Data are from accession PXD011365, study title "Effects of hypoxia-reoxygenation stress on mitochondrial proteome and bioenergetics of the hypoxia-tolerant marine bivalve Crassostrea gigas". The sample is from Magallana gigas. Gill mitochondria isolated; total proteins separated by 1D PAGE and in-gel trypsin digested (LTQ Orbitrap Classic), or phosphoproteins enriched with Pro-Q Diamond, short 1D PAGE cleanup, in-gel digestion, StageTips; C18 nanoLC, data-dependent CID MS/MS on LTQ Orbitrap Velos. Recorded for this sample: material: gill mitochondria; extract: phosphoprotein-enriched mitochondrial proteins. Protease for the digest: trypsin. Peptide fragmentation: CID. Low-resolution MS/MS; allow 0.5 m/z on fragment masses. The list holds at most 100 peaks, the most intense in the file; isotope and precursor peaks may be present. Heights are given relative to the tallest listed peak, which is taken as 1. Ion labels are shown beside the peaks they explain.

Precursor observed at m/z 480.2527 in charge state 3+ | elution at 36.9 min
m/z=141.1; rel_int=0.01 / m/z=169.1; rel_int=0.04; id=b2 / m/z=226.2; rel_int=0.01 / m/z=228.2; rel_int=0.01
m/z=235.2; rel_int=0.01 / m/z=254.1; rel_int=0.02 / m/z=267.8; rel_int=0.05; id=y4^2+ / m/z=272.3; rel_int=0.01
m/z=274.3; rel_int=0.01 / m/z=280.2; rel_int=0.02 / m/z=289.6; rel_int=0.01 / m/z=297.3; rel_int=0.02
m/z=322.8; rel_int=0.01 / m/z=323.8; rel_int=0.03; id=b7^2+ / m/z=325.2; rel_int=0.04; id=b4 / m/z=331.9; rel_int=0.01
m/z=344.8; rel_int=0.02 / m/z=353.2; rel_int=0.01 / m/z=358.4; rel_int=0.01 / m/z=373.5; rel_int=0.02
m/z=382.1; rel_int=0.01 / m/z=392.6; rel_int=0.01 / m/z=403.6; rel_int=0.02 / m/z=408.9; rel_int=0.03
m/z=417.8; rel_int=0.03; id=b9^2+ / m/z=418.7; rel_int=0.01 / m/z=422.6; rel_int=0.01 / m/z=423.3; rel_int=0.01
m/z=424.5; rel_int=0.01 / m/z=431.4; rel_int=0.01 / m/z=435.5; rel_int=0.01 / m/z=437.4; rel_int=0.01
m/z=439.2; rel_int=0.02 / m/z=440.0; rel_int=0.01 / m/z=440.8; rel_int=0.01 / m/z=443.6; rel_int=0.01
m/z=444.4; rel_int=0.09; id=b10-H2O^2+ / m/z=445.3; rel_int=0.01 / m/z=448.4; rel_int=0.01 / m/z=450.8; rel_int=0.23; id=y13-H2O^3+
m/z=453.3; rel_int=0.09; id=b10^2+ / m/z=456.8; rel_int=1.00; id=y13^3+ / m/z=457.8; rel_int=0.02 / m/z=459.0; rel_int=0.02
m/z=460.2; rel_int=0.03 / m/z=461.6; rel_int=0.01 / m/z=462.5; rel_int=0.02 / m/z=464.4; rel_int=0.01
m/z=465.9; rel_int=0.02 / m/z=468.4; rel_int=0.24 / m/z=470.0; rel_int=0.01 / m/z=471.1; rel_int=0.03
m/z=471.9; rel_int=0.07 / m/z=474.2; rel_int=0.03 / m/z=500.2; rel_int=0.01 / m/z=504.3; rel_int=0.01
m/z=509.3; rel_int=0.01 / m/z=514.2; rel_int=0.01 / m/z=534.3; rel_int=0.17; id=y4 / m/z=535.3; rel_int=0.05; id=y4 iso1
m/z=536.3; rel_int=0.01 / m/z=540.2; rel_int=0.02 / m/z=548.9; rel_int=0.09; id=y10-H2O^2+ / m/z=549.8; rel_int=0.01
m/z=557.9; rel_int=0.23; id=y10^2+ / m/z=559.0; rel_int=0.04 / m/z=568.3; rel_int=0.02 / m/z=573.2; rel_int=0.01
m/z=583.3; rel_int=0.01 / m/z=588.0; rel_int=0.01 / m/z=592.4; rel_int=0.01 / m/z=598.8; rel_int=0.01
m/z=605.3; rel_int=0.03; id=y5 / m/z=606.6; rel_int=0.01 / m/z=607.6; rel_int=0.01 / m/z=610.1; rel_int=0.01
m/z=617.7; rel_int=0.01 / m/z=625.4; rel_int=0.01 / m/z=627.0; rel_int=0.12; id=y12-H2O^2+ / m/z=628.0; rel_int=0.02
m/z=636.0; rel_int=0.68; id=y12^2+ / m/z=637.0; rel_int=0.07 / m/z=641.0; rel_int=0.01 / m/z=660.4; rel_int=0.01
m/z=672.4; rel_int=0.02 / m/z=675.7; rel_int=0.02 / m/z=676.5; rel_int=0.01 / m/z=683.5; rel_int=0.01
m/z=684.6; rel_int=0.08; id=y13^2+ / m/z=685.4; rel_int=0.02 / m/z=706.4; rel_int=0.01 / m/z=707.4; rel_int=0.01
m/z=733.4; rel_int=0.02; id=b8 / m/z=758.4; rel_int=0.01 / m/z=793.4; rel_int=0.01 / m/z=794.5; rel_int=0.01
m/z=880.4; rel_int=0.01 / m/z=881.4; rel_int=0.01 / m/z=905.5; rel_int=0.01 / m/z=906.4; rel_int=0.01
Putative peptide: APGVPHSSTAPYVR
Match confidence: 99%
Other possibilities: -
Chemical formula: C64H99N19O19
Calculated mass: 1437.7365 Da
Precursor error: -0.1 ppm
Bonds covered: 7 of 13
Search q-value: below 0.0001
Residues the ladder does not order: G3-V4, P5-S7, P11-R14